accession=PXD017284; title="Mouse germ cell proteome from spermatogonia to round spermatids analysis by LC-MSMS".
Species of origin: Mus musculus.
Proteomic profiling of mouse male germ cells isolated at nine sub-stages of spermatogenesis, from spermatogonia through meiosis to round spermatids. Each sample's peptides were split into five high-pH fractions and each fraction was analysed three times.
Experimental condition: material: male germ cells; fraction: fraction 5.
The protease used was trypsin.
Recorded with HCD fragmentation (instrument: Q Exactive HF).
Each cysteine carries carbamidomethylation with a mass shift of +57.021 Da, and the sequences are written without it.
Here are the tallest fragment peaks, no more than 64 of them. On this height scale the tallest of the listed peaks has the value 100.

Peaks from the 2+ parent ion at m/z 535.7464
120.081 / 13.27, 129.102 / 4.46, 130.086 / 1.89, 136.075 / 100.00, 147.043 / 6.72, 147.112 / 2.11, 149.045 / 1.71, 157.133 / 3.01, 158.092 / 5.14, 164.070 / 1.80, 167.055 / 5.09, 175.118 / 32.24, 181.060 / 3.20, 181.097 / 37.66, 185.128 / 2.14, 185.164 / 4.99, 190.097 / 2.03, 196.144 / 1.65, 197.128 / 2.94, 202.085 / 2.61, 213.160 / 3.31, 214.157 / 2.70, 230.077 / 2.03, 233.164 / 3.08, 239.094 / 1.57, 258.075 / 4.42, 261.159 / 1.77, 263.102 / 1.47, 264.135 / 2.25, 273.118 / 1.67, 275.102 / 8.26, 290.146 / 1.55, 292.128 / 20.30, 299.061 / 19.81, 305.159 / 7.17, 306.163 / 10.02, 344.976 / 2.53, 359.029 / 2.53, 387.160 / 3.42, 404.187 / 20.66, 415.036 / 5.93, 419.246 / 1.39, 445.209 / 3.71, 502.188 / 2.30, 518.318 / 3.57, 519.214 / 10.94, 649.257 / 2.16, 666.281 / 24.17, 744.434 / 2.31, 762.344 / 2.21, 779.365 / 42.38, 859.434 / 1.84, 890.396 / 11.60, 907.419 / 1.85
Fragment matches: 175.118 y1 | 290.146 y2 | 404.187 y3 | 519.214 y4 | 666.281 y5 | 779.365 y6 | 907.419 y7 | 292.128 b2 | 158.092 y1-NH3 | 273.118 y2-NH3 | 387.160 y3-NH3 | 502.188 y4-NH3 | 649.257 y5-NH3 | 762.344 y6-NH3 | 890.396 y7-NH3 | 445.209 y7-H2O++ | 275.102 b2-NH3 | 264.135 a2 | 230.077 internal DN | 233.164 internal LF-CO | 261.159 internal LF | 263.102 internal FD | 120.081 immonium F | 136.075 immonium Y
Rank 1: YQLFDNDR
Estimated probability: 99%
Mods: none; Elemental formula: C47H67N13O16; Intensity explained: 68%; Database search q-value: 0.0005; Taxon: Mus musculus; Observed mass: 1069.478 Da; Residues whose order the peaks leave open: none